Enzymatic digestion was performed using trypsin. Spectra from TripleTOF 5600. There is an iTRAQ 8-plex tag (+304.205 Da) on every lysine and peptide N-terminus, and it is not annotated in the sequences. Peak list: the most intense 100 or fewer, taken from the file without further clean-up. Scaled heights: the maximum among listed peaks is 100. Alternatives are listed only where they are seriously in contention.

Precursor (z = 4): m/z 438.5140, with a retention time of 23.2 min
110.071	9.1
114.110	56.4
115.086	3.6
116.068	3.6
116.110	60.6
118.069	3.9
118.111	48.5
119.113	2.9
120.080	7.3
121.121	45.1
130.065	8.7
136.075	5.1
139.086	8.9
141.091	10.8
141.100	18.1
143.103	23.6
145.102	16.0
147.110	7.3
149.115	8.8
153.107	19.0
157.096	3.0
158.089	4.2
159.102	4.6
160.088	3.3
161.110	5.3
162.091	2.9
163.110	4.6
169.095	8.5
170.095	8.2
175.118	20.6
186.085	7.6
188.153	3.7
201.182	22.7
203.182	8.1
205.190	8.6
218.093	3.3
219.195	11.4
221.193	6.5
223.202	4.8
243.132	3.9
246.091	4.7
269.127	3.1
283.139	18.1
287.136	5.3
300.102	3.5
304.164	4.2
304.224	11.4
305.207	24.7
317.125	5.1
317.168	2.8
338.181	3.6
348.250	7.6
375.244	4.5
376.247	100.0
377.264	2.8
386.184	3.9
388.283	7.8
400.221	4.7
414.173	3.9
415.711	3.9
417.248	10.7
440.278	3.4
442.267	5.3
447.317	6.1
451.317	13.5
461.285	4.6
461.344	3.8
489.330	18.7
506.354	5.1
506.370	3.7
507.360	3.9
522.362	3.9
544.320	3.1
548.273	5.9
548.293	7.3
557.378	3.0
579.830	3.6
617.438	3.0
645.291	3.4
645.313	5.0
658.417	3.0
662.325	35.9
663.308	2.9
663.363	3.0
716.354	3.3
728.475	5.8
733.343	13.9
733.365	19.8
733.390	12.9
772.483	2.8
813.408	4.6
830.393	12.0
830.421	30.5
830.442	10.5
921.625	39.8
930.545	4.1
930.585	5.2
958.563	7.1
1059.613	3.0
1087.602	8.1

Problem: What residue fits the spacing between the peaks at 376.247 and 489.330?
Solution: Gap of 113.083 observed, consistent with residue mass 113.084 for leucine or isoleucine (L/I).

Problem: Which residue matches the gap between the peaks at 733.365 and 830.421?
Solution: The two peaks differ by 97.056; this matches proline (P), residue mass 97.053.

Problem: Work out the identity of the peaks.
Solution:
b1: 376.247
tag reporter: 116.110
tag reporter: 114.110
tag reporter: 118.111
tag reporter: 121.121
b3: 921.625
y5: 662.325
y7: 830.421
y1: 175.118
y6: 733.365
b2: 489.330
internal-PAN: 283.139
y3: 417.248
a1: 348.250
y4: 548.293
y2-NH3: 287.136
internal-ANM: 317.125
y5-NH3: 645.313
y3-NH3: 400.221
y1-NH3: 158.089
y2: 304.164
y7(2+): 415.711
a2: 461.344
tag reporter: 119.113

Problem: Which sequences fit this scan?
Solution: ALKPANMLER
Assignment confidence: 0.99

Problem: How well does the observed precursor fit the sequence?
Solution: The m/z should be 438.5169 in theory, so the error is -6.6 ppm.